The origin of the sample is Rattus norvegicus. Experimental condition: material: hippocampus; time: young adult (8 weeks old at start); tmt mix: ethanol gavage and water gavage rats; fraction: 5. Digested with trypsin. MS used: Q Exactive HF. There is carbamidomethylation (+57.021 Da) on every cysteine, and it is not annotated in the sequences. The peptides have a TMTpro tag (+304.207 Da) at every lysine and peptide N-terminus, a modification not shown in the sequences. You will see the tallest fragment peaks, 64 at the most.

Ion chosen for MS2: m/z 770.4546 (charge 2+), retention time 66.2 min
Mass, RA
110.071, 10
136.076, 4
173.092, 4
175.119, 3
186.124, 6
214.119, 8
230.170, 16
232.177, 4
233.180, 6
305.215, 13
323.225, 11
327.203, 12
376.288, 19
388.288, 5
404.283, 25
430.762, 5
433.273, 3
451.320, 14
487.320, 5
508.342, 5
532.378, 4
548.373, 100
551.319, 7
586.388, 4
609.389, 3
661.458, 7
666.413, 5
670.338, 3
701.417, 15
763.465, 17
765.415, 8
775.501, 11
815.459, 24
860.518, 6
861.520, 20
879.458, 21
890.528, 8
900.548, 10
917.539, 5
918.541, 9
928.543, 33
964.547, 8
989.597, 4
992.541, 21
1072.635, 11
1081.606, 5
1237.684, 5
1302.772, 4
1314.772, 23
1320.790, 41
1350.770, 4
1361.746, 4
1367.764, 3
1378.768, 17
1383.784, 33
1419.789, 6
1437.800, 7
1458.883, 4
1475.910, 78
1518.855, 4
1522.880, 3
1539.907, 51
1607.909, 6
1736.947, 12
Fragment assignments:
cleaved tag: 305.215
a1: 376.288
b1: 404.283
y1: 451.320
b2-CH4SO: 487.320
y2: 548.373
b2: 551.319
b3-CH4SO: 586.388
y3: 661.458
b4-CH4SO: 701.417
b4: 765.415
y4: 775.501
b5-CH4SO: 815.459
b5: 879.458
y5: 890.528
b6-CH4SO: 928.543
a6: 964.547
y6: 989.597
b6: 992.541
y7-CH4SO: 1072.635
precursor: 1539.907
Match: VM[Oxidation]VDNIPK (confident)
Explained intensity: 48%
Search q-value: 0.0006
Neutral mass: 1538.895 Da